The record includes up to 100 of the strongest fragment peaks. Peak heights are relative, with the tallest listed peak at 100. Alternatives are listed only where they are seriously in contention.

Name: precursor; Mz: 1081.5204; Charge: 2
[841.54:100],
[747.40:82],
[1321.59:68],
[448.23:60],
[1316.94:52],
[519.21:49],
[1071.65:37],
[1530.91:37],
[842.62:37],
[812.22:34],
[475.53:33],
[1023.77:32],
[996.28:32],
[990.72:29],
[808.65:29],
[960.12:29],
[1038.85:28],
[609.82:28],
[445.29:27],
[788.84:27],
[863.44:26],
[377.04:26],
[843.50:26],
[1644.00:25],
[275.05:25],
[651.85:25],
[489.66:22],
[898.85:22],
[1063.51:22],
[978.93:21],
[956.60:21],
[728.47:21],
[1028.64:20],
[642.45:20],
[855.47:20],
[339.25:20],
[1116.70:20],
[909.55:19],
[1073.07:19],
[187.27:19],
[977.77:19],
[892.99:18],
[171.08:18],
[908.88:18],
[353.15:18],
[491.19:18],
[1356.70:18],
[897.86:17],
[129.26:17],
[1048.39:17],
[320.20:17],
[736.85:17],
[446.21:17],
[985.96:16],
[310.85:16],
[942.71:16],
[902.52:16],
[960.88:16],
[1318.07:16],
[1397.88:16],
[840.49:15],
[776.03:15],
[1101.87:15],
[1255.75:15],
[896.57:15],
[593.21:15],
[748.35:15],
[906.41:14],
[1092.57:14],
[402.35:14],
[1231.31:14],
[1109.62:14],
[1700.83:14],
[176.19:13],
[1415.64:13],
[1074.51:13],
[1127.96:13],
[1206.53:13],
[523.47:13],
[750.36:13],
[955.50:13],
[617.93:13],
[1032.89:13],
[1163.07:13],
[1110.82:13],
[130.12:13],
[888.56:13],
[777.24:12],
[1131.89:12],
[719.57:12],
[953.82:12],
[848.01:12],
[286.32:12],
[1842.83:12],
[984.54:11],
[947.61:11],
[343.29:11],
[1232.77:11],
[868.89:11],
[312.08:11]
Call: [Gln->pyro-Glu]-QAHGAALDVTVC[Carbamidomethyl]DPGLEAGAAR (near certain, 99%)
Modifications: cyclisation to pyroglutamate on the N-terminus and carbamidomethylation on C12; Monoisotopic mass: 2161.0222 Da; Error: +1.9 ppm; Bonds covered: 13 of 21; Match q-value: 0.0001; Protein: FAD-dependent monooxygenase (KEC54_11900, A0AAX3WNW0); Residues: 36-57; Order not shown by the fragments: Q1-A2, P14-E17, A18-R22
Peaks accounted for: 445.29: y5, 841.54: y9, 956.60: y10, 1116.70: y11, 1316.94: y13, 1415.64: y14, 1530.91: y15, 1644.00: y16, 1842.83: y19, 990.72: y20++, 320.20: b3, 377.04: b4, 448.23: b5, 519.21: b6, 747.40: b8, 947.61: b10, 1206.53: b12, 1321.59: b13, 1028.64: b11-H2O, 1700.83: b17-NH3, 491.19: a6, 748.35: b8 13C, 842.62: y9 13C, 1318.07: y13 13C

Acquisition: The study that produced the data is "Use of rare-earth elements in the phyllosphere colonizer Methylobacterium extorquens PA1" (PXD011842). The analysed material came from Methylorubrum extorquens PA1. Proteins were digested with trypsin. Note that the data were acquired on Orbitrap Fusion with HCD fragmentation. Expect fragment mass errors of up to 0.5 m/z.